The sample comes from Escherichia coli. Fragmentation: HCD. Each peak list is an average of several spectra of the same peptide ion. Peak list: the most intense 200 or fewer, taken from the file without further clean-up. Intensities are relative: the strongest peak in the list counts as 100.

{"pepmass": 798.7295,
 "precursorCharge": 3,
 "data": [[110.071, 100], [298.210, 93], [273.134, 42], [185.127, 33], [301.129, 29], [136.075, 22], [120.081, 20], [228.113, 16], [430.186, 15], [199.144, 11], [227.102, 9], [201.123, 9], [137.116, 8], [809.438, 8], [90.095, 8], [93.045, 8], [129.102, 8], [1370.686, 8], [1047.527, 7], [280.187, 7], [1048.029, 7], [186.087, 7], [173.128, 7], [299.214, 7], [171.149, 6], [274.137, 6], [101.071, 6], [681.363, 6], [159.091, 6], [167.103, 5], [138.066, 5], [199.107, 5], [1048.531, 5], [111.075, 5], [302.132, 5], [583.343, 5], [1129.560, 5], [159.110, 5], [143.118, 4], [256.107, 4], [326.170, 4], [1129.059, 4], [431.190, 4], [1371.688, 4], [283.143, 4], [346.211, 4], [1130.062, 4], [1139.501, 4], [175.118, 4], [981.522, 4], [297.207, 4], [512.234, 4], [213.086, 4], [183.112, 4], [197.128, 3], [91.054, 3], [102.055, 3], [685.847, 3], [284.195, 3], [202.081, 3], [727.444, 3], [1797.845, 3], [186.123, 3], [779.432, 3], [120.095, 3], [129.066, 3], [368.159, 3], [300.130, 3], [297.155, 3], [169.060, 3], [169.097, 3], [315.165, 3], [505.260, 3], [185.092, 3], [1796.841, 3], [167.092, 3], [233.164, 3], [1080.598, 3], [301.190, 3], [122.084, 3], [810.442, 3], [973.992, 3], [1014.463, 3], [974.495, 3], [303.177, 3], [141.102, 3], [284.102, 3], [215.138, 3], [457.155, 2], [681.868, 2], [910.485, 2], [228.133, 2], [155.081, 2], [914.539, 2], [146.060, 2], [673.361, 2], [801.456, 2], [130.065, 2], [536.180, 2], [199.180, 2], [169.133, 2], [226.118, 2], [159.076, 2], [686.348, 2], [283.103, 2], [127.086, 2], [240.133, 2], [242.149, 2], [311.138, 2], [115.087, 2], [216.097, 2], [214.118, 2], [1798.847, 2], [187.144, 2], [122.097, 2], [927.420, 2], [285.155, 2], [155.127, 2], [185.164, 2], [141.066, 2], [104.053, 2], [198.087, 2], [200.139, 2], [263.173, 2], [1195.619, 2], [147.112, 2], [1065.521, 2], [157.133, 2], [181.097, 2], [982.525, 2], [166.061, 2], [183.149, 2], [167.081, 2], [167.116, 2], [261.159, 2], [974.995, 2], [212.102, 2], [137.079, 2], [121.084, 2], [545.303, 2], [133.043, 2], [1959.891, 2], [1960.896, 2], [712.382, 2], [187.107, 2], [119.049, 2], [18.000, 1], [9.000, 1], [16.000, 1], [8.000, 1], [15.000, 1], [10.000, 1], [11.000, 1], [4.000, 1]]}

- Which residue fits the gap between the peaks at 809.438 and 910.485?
  The gap is 101.047, which matches threonine (T), residue mass 101.048.

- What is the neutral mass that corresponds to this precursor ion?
  Result 2393.167 Da; calc: (m/z − 1.00728) × 3.

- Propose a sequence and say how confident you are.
    HYFGINWDR[Label:13C(6)15N(4)]DVATPEVADIR[Label:13C(6)15N(4)] | 99%

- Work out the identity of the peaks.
  185.13 [y1], 298.21 [y2], 583.34 [y5], 712.38 [y6], 809.44 [y7], 910.49 [y8], 981.52 [y9], 1080.60 [y10], 1195.62 [y11], 681.36 [y12++], 973.99 [y17++], 1047.53 [y18++], 1129.06 [y19++], 301.13 [b2], 167.12 [y1-H2O], 430.19 [b3-H2O], 273.13 [a2], 181.10 [internal TP-H2O], 199.11 [internal TP], 200.14 [internal IN-CO], 227.10 [internal PE], 228.13 [internal IN], 283.14 [internal YF-CO], 285.16 [internal GIN], 311.14 [internal YF], 326.17 [internal PEV], 368.16 [internal YFG], 512.23 [internal PEVAD], 102.06 [imm(E)], 110.07 [imm(H)], 120.08 [imm(F)], 136.08 [imm(Y)], 159.09 [imm(W)], 111.08 [imm(H) iso1], 121.08 [imm(F) iso1], 137.08 [imm(Y) iso1], 274.14 [a2 iso1], 299.21 [y2 iso1], 302.13 [b2 iso1], 431.19 [b3-H2O iso1], 681.87 [y12++ iso1], 810.44 [y7 iso1], 974.50 [y17++ iso1], 975.00 [y17++ iso2], 982.53 [y9 iso1], 1048.03 [y18++ iso1], 1048.53 [y18++ iso2], 1129.56 [y19++ iso1], 1130.06 [y19++ iso2]

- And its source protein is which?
  Proline--tRNA ligase (proS, P16659), residues 369 to 388.

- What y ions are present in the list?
  y1, y2, y5, y6, y7, y8, y9, y10, y11, y12, y17, y18 and y19.

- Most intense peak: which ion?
  m/z 110.071 corresponds to imm(H), i.e. the immonium ion of histidine.